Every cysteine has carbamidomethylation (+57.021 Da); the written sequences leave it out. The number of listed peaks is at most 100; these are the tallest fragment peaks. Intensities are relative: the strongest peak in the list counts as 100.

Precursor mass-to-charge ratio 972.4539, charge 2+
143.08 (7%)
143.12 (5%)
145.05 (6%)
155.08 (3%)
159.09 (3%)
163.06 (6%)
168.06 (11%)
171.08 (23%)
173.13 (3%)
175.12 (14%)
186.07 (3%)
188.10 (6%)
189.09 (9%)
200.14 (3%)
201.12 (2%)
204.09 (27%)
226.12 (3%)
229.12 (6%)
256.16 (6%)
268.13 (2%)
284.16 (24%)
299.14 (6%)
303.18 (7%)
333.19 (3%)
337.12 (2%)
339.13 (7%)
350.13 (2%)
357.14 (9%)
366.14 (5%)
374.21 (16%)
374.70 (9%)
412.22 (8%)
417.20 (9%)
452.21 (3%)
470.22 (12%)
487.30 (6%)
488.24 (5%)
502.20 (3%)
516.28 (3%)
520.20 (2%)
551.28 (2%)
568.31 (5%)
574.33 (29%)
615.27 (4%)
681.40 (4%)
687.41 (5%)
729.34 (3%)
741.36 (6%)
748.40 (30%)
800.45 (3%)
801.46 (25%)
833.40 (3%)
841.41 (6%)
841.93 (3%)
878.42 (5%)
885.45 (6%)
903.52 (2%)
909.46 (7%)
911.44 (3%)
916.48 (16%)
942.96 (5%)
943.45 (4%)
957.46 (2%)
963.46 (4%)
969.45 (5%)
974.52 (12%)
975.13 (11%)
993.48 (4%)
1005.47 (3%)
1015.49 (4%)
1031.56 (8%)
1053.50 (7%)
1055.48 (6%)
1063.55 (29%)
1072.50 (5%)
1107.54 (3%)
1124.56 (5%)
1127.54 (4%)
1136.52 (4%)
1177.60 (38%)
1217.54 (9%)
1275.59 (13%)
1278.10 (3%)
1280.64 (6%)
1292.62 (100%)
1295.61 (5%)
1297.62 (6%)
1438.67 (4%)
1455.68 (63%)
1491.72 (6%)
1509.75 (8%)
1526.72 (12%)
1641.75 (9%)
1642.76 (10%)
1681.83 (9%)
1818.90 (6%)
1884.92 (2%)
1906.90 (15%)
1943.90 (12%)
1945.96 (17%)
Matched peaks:
m/z 175.12: y1
m/z 303.18: y2
m/z 374.21: y3
m/z 487.30: y4
m/z 574.33: y5
m/z 687.41: y6
m/z 801.46: y7
m/z 916.48: y8
m/z 1063.55: y9
m/z 1177.60: y10
m/z 1292.62: y11
m/z 1455.68: y12
m/z 1526.72: y13
m/z 1641.75: y14
m/z 189.09: b2
m/z 417.20: b4
m/z 488.24: b5
m/z 1275.59: y11-NH3
m/z 171.08: b2-H2O
m/z 284.16: b3-H2O
m/z 470.22: b5-H2O
m/z 173.13: int(SI-CO)
m/z 201.12: int(SI)
m/z 229.12: int(ID)
m/z 350.13: int(DAY)
m/z 1642.76: y14 13C
Interpretation: TSIDAYDNFDNISLAQR as its M+1 isotope (prob. 90%)
Chemical formula: C83H127N23O31; Theoretical neutral mass: 1941.9068 Da; Intensity explained: 52%; Bonds covered: 15 of 16; Source protein: Clathrin heavy chain 1 (CLTC, Q00610); Position in protein: 1482-1498; Organism: Homo sapiens; Precursor neutral mass: 1942.893 Da (M+1 peak)

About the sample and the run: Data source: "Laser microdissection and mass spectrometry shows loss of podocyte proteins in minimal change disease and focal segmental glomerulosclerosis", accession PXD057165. Species: Homo sapiens. Sample details: material: kidney glomeruli (laser-microdissected, FFPE biopsy); clinical group: membranous nephropathy. The digestion used trypsin. Instrument used: Q Exactive.